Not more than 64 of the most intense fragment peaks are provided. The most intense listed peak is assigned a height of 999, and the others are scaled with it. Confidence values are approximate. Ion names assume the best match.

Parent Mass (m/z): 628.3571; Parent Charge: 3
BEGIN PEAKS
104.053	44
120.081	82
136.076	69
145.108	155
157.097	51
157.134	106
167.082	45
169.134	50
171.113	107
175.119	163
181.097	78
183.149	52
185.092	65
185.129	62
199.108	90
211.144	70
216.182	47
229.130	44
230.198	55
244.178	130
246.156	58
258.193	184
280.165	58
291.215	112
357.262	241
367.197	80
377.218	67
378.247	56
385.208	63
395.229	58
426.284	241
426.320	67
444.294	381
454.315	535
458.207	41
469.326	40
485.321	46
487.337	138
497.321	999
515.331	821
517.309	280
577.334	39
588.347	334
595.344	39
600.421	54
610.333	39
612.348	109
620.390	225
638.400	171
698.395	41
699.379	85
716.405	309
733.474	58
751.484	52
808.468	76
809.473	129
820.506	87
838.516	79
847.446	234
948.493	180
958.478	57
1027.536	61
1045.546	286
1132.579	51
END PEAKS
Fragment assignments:
m/z 175.119: y1 +R
m/z 246.156: y2 +A
m/z 517.309: y5 +GTI
m/z 588.347: y6 +A
m/z 716.405: y7 +Q
m/z 847.446: y8 +M
m/z 948.493: y9 +T
m/z 1045.546: y10 +P
m/z 1132.579: y11 +S
m/z 244.178: b1 +[+144.1021]-V
m/z 454.315: b3 +PL
m/z 638.400: b5 +PS
m/z 751.484: b6 +L
m/z 838.516: b7 +S
m/z 229.130: y2-NH3
m/z 698.395: y7-H2O
m/z 699.379: y7-NH3
m/z 1027.536: y10-H2O
m/z 620.390: b5-H2O
m/z 733.474: b6-H2O
m/z 820.506: b7-H2O
m/z 216.182: a1
m/z 426.320: a3
m/z 157.097: int(PS-CO)
m/z 157.134: int(IA-CO)
m/z 167.082: int(PS-H2O)
m/z 171.113: int(PT-CO)
m/z 181.097: int(PT-H2O)
m/z 183.149: int(PL-CO)
m/z 185.092: int(PS)
m/z 185.129: int(IA)
m/z 199.108: int(PT)
m/z 211.144: int(PL)
m/z 385.208: int(PSLS)
m/z 395.229: int(PLPS)
m/z 458.207: int(PTMQ)
m/z 595.344: int(PLPSLS)
m/z 104.053: immonium M
m/z 145.108: intact tag
Proposed peptide: [+144.1021]-VPLPSLSPTMQAGTIAR 99%
Precursor mass error: +1.4 ppm
Matched intensity: 53%
Cleavages seen: 12 of 16
From protein: Dihydrolipoyllysine-residue acetyltransferase component of pyruvate dehydrogenase complex, mitochondrial (Dlat, Q8BMF4)
Residues: 93-109

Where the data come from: Source organism: Mus musculus. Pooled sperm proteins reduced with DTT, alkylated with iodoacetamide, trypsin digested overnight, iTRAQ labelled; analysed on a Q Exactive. Sample conditions: material: sperm; itraq mix: Cmtm4 knockout and wild type. Enzyme used for proteolysis: trypsin. Measured on Q Exactive.